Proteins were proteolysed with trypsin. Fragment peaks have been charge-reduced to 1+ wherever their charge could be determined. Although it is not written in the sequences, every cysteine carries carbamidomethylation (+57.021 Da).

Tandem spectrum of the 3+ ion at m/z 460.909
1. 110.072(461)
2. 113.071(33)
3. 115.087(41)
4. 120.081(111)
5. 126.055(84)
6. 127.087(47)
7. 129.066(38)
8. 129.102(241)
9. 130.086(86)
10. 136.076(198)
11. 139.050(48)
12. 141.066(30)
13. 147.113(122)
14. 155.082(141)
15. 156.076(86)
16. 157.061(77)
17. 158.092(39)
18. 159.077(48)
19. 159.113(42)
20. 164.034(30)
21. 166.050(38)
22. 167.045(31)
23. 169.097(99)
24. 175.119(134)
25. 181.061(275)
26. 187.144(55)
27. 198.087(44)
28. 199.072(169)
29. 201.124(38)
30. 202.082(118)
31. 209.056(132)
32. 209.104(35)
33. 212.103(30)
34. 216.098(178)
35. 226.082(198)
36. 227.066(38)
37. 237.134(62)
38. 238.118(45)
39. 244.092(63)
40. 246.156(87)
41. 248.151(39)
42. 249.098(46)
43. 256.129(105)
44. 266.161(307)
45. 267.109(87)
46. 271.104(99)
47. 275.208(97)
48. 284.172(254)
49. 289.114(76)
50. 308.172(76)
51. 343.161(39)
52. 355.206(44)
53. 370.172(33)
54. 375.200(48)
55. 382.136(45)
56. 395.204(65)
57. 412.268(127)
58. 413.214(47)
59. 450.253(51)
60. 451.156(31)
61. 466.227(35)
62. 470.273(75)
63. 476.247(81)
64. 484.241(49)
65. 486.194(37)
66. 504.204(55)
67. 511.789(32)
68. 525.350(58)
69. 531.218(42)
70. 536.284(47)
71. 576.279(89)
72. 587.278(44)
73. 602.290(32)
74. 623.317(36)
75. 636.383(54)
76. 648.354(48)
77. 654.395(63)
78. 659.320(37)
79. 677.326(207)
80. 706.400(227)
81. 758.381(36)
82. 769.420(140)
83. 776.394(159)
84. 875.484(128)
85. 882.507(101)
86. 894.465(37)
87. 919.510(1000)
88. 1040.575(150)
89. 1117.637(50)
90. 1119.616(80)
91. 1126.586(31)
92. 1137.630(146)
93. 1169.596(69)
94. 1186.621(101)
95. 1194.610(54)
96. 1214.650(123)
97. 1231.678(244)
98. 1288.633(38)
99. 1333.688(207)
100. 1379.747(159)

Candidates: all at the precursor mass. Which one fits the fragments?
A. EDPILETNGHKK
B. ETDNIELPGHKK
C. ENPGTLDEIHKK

ENPGTLDEIHKK, candidate C.

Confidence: 0.99
Marked peaks:
110.07: imm. H
129.10: y1-H2O
226.08: b2-H2O
216.10: a2
1040.58: y9
1137.63: y10
769.42: y6
412.27: y3
147.11: y1
256.13: internal-PGT
882.51: y7
275.21: y2
130.09: y1-NH3
1119.62: y10-H2O
244.09: b2
654.40: y5
525.35: y4
636.38: y5-H2O
484.24: internal-PGTLD
238.12: internal-PGT-H2O
227.07: b2-NH3
370.17: internal-NPGT
511.79: y9-H2O^2+